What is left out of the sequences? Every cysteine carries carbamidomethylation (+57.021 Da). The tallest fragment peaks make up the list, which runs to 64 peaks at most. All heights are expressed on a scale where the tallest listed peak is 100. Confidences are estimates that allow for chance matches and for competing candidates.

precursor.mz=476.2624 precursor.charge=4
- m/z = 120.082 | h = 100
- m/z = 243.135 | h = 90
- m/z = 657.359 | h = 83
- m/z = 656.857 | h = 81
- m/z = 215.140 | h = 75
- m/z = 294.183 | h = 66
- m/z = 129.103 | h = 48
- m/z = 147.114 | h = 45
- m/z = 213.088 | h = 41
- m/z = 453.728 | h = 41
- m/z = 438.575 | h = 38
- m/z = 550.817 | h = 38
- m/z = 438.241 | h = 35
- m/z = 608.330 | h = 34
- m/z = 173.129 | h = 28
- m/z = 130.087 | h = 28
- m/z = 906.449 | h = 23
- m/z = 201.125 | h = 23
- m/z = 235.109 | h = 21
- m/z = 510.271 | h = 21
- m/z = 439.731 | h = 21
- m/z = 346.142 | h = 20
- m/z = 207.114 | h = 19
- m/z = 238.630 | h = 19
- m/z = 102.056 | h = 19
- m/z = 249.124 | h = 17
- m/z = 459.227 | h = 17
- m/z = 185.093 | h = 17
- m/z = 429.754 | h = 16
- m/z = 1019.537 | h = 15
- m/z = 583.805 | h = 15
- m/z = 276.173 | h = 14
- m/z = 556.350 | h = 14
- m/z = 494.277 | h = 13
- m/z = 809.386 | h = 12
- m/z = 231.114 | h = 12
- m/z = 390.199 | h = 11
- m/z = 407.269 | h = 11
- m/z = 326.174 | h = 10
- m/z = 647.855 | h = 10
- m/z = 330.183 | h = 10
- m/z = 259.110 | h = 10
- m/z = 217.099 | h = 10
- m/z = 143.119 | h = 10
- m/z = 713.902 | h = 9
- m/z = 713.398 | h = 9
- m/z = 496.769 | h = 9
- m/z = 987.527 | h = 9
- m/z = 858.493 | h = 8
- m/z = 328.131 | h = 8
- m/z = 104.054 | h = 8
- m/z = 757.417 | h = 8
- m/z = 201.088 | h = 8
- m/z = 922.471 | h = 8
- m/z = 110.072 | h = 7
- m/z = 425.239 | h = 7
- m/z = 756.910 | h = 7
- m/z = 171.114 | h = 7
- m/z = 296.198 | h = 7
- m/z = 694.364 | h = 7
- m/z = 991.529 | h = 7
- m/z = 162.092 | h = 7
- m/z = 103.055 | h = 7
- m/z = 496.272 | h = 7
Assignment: IEFSLPDLEGRTHIFK (firm, 99%)
Matched intensity: 75%
Source protein: 26S proteasome regulatory subunit 7 (PSMC2, P35998)
Location: 341-356
Measured neutral mass: 1901.020 Da
Matched peaks:
ion	m/z
imm E	102.056
imm H	110.072
imm F	120.082
y(1)-H2O	129.103
y(1)-NH3	130.087
y(1)	147.114
int(SL-CO)	173.129
int(PD-CO)	185.093
int(SL)	201.125
int(FS-CO)	207.114
int(PD)	213.088
a(2)	215.140
int(FS-H2O)	217.099
int(FS)	235.109
b(2)	243.135
y(2)-H2O	276.173
y(2)	294.183
int(LPD)	326.174
b(3)	390.199
y(3)	407.269
y(7) 2+	429.754
y(11) 3+	438.241
y(11) 3+ isotope	438.575
b(4)-H2O	459.227
y(8) 2+	494.277
y(9) 2+	550.817
y(10) 2+	608.330
y(11)-H2O 2+	647.855
y(11) 2+	656.857
y(11) 2+ isotope	657.359
y(12) 2+	713.398
y(12) 2+ isotope	713.902
y(13) 2+	756.910
y(13) 2+ isotope	757.417
y(7)	858.493

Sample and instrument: The material is from Homo sapiens. Recorded for this sample: method: Q Exactive, LC-MS/MS. The peptides come from proteins digested with trypsin. Frag. method: HCD.